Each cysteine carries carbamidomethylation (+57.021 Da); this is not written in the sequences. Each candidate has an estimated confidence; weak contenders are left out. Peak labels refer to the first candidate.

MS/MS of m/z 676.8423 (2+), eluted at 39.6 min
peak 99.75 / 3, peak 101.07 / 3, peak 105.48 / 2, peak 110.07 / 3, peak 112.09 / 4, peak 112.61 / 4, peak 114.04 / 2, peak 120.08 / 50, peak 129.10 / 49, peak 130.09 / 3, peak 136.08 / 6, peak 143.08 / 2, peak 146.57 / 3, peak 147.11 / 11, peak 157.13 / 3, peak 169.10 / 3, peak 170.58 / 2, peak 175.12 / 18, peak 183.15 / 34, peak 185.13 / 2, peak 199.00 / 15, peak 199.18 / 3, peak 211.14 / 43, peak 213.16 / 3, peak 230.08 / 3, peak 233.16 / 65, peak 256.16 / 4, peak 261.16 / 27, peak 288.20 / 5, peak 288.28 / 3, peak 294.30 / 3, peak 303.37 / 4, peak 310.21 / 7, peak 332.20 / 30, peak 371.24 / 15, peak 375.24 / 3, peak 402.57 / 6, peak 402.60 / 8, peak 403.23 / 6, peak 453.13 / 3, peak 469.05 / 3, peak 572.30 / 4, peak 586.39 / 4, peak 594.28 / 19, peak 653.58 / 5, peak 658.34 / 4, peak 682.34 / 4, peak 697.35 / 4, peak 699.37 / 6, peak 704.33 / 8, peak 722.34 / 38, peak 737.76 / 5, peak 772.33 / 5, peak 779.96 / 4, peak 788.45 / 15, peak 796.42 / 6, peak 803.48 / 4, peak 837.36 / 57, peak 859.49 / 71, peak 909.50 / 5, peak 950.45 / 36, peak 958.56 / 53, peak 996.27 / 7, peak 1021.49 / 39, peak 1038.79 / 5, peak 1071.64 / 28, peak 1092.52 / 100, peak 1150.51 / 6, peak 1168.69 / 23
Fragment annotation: 101.07: Imm-Q | 112.09: Imm-R-NH3 | 120.08: Imm-F | 143.08: int AA | 157.13: int IA-CO | 175.12: y1 | 185.13: int IA | 233.16: a2 | 256.16: int IAA | 261.16: b2 | 332.20: b3 | 375.24: a4 | 403.23: b4 | 594.28: y6 | 704.33: y7-H2O | 722.34: y7 | 837.36: y8 | 950.45: y9 | 1021.49: y10 | 1092.52: y11
Plausible peptides:
- FIAAIDQGTSSSR (0.99)
Precursor error: -2.3 ppm; Explained intensity: 50%; Precursor neutral mass: 1351.670 Da; Order taken from the database: F1-I2, G8-S12

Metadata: This one is from Schistosoma mansoni. Conditions of this sample: material: esophageal fragment of adult worm; time: adult, 45 days after mouse infection. Proteolytic enzyme: trypsin. Data were collected on Q Exactive HF.